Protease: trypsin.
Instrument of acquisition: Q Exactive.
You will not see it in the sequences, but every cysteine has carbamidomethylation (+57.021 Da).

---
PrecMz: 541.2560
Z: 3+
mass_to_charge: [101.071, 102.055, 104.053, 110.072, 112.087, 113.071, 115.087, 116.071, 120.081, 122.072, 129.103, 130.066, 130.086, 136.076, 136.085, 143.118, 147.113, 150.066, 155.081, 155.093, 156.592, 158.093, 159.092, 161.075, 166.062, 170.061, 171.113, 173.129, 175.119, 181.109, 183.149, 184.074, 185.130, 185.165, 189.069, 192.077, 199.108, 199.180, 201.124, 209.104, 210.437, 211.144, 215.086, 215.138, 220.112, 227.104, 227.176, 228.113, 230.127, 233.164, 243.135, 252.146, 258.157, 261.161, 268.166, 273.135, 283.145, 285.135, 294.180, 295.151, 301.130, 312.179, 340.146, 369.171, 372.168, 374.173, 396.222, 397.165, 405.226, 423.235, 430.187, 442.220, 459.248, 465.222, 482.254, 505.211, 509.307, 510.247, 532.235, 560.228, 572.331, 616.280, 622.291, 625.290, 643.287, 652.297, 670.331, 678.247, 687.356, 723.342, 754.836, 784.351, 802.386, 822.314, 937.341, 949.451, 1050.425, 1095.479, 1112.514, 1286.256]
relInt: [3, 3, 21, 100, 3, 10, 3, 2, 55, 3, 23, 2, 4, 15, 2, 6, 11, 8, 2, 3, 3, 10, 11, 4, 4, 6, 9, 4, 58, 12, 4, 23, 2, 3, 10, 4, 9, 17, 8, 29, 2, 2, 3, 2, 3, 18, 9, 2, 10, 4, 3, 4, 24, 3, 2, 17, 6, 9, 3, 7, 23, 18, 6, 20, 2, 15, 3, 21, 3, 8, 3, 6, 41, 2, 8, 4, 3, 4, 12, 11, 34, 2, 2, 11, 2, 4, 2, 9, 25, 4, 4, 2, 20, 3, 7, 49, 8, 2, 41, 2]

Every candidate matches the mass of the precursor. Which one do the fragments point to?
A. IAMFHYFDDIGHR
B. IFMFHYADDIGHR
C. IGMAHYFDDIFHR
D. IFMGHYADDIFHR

IGMAHYFDDIFHR, labeled C. The number of matched b and y ions is 5 for A, 5 for B, 15 for C and 11 for D.

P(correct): 99%
Assignments: {"y1 +R": 175.12, "y2 +H": 312.18, "y2 2+": 156.59, "y3 +F": 459.25, "y3 2+": 230.13, "y4 +I": 572.33, "y5 +D": 687.36, "y6 +D": 802.39, "y7 +F": 949.45, "y8 +Y": 1112.51, "y9 2+ +H": 625.29, "y12 2+ +GMA": 754.84, "b2 +IG": 171.11, "b5 +MAH": 510.25, "b9": 1050.43, "y1-NH3": 158.09, "y2-NH3": 295.15, "y3-NH3": 442.22, "y5-NH3": 670.33, "y8-NH3": 1095.48, "y9-H2O 2+": 616.28, "y10-NH3 2+": 652.30, "a2": 143.12, "a5": 482.25, "internal GM-CO": 161.08, "internal AH-CO": 181.11, "internal GM": 189.07, "internal AH": 209.10, "internal IF-CO": 233.16, "internal IF": 261.16, "internal HY-CO": 273.14, "internal FH": 285.14, "internal HY": 301.13, "internal MAH": 340.15, "internal AHY": 372.17, "internal GMAH": 397.17, "immonium M": 104.05, "immonium H": 110.07, "immonium R-NH3": 112.09, "immonium F": 120.08, "immonium Y": 136.08}